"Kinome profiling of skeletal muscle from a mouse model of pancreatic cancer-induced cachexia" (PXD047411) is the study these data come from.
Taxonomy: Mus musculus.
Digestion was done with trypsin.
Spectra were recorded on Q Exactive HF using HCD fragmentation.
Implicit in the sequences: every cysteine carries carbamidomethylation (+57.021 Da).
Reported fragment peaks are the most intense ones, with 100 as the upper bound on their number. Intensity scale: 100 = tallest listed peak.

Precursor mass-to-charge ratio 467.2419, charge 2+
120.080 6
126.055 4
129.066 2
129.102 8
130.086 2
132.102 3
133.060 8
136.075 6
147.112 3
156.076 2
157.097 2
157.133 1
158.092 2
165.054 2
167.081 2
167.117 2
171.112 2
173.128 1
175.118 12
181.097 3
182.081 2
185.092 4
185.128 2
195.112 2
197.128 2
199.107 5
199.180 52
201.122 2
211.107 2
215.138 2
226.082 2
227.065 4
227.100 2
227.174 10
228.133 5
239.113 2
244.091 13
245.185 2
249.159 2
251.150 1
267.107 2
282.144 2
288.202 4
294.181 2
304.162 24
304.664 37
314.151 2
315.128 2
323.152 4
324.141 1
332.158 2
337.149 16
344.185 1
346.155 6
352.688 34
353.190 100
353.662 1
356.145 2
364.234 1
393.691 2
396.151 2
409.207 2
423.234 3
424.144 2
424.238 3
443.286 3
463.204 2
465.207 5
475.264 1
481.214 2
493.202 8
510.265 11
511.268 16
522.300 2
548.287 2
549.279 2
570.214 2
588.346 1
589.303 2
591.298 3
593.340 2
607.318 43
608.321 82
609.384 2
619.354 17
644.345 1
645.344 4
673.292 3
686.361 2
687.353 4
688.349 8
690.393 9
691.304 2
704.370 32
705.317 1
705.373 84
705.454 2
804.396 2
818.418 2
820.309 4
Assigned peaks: y1 +R at 175.118; y2 +L at 288.202; y4 +SF at 522.300; y5 +P at 619.354; y6 +A at 690.393; b2 +DQ at 244.091; b3 +A at 315.128; y1-NH3 at 158.092; b2-H2O at 226.082; b2-NH3 at 227.065; imm F at 120.080
Call: DQAPSFLR
P(correct): 0.90
Formula: C41H64N12O13
Monoisotopic mass: 932.4716 Da
Bonds covered: 5 of 7
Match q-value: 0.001
Species: Mus musculus
Measured neutral mass: 932.469 Da
Residues the ladder does not order: D1-Q2, S5-F6